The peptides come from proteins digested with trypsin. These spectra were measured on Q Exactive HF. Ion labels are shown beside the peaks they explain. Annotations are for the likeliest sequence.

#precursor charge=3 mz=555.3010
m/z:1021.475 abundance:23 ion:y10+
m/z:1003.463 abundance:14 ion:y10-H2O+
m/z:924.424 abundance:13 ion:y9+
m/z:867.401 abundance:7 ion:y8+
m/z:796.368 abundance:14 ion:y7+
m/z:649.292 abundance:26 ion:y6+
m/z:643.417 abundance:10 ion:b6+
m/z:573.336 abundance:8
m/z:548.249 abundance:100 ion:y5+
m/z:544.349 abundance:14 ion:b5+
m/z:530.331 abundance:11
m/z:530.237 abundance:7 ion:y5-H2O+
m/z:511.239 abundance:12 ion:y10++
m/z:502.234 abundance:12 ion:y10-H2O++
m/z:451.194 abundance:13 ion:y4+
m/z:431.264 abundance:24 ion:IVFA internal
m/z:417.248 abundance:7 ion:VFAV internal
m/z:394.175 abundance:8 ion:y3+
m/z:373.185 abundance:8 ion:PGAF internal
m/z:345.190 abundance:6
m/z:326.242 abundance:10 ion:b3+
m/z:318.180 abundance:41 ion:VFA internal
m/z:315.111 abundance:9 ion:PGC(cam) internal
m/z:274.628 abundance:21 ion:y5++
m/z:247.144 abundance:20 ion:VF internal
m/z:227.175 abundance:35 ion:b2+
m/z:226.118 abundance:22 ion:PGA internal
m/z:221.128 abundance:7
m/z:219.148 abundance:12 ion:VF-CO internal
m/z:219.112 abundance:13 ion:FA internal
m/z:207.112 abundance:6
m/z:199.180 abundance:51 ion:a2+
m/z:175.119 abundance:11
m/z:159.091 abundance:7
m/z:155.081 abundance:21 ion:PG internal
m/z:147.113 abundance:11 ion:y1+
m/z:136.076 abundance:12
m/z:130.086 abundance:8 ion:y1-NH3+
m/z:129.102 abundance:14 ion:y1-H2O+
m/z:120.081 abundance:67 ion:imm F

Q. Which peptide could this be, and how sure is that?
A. IIVFAVPGAFTPGC(cam)SK
Match probability: 0.99

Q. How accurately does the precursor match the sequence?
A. A theoretical m/z of 555.3007 puts the error at +0.5 ppm.